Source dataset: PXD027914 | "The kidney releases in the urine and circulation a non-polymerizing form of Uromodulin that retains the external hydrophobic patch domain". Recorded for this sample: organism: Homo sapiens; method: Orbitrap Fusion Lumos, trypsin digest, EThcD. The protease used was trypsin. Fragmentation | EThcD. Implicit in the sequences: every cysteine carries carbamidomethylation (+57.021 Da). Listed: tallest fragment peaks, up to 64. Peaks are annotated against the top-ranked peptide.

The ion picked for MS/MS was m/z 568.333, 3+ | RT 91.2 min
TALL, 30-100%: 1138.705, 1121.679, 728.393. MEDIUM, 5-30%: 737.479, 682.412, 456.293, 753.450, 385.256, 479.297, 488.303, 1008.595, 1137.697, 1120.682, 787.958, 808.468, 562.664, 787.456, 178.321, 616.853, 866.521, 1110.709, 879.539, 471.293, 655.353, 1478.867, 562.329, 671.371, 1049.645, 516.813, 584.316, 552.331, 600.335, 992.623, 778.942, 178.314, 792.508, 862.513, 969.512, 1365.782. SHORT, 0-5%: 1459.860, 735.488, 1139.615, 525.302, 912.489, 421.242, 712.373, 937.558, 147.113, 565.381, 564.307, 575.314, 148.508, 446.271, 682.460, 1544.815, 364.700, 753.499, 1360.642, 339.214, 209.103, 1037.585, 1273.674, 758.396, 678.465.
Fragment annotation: 147.113 = y_1 +K, 471.293 = y_4 +PLN, 600.335 = y_5 +E, 671.371 = y_6 +A, 728.393 = y_7 +G, 364.700 = y_7^2, 421.242 = y_8^2 +L, 584.316 = z_5, 655.353 = z_6 +A, 712.373 = z_7 +G, 912.489 = z_9 +SL, 969.512 = z_10 +G, 1139.615 = z_12 +LG, 1365.782 = z_14 +LI, 1478.867 = z_15 +L, 808.468 = z_16^2 +H, 209.103 = b_2 +AH, 862.513 = b_9, 488.303 = b_10^2 +L, 516.813 = b_11^2 +G, 552.331 = b_12^2 +A, 616.853 = b_13^2 +E, 778.942 = b_16^2 +PLN, 339.214 = c_3 +AHL, 565.381 = c_5 +LI, 678.465 = c_6 +L, 735.488 = c_7 +G, 792.508 = c_8 +G, 879.539 = c_9 +S, 992.623 = c_10 +L, 1049.645 = c_11 +G, 1120.682 = c_12 +A, 1459.860 = c_15 +EPL, 787.456 = c_16^2 +N, 479.297 = b_10-18^2, 562.329 = precursor-18^3, 562.664 = precursor-18^3 iso1, 787.958 = c_16^2 iso1
Assignment: AHLLILGGSLGAEPLNK (prob. 0.99)
PTMs: none
Theoretical neutral mass: 1701.9778 Da
Intensity explained: 45%
Cleavages seen: 14 of 16
Precursor neutral mass: 1701.977 Da
Order not fixed by the main ion series: P14-L15